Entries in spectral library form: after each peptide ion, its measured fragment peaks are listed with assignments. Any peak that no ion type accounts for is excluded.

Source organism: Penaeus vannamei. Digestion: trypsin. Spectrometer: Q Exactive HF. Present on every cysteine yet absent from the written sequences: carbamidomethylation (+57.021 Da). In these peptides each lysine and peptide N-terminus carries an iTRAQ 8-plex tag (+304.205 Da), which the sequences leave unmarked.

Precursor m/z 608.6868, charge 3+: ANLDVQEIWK
101.071 13 Imm-Q
102.055 10 Imm-E
159.091 40 Imm-W
310.686 15 y2-NH3++
376.245 19 b1+
451.315 78 y1+
490.290 28 b2+
603.374 14 b3+
637.395 68 y2+
718.401 100 b4+
750.481 12 y3+
817.467 34 b5+
879.517 10 y4+
945.526 17 b6+
1074.570 32 b7+
Match confidence: 99%

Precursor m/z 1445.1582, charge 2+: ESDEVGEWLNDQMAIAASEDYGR
112.087 10 Imm-R-NH3
158.092 16 y1-NH3+
175.119 58 y1+
395.203 100 y3+
434.253 68 b1+
510.230 14 y4+
521.284 13 b2+
636.305 63 b3+
726.306 12 y6+
765.356 49 b4+
797.336 24 y7+
864.414 26 b5+
868.378 38 y8+
921.448 11 b6+
981.463 10 y9+
1022.498 10 a7+
1050.493 30 b7+
1052.495 22 y10+
1294.566 10 y12-NH3+
1311.591 27 y12+
1349.626 10 b9+
1540.674 12 y14+
1578.711 10 b11+
1653.767 13 y15+
Match confidence: 99%

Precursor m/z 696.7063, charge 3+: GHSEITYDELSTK
110.071 33 Imm-H
136.075 41 Imm-Y
293.664 27 b3++
349.180 42 b4-H2O++
358.186 100 b4++
362.229 40 b1+
414.728 40 b5++
451.314 76 y1+
456.247 71 b6-H2O++
465.251 27 b6++
471.293 16 a2+
499.289 25 b2+
552.366 34 y2+
604.292 55 b8++
639.399 68 y3+
668.815 17 b9++
715.369 36 b4+
828.449 32 b5+
Match confidence: 99%